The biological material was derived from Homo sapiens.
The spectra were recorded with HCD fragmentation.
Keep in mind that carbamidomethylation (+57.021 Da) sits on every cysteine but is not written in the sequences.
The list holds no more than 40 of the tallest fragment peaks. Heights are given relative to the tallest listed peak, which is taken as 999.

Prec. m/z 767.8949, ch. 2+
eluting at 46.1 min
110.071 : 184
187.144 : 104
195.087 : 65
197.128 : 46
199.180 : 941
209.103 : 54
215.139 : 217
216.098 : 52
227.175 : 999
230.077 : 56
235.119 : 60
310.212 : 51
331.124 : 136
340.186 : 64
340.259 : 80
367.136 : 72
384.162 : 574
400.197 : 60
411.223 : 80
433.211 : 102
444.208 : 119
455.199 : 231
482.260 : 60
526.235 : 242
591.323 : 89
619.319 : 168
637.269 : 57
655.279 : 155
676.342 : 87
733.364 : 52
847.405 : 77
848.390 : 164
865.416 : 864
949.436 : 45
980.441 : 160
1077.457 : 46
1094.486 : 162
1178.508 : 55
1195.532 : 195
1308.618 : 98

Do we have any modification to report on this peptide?
No modifications to list.

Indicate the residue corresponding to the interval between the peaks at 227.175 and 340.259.
Measured gap 113.084 versus residue mass 113.084: a match to leucine or isoleucine (L/I).

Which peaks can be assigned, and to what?
y4 at 384.162, y5 at 455.199, y6 at 526.235, y7 at 655.279, y9 at 865.416, y9++ at 433.211, y10 at 980.441, y11 at 1094.486, y12 at 1195.532, y13 at 1308.618, b2 at 227.175, b3 at 340.259, y3-NH3 at 230.077, y4-NH3 at 367.136, y7-H2O at 637.269, y9-H2O at 847.405, y9-NH3 at 848.390, y11-NH3 at 1077.457, y12-NH3 at 1178.508, a2 at 199.180, internal LT-CO at 187.144, internal HG at 195.087, internal LT-H2O at 197.128, internal AH at 209.103, internal LT at 215.139, internal TN at 216.098, internal TND at 331.124, internal PLE at 340.186, internal PLEA at 411.223, internal LTND at 444.208, internal PLEAA at 482.260, internal PLEAAH at 619.319, imm H at 110.071

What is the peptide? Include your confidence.
LLLTNDPLEAAHGGN
Certainty: secure, 99%

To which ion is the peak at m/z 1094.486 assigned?
m/z 1094.486: y11, the last 11 residues (NDPLEAAHGGN), charge 1+.

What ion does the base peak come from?
The identity of the m/z 227.175 peak is b2: the first 2 residues (LL), charge 1+.

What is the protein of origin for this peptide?
Ornithine transcarbamylase, mitochondrial (OTC, P00480), residues 244 to 258.

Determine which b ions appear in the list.
b2 and b3.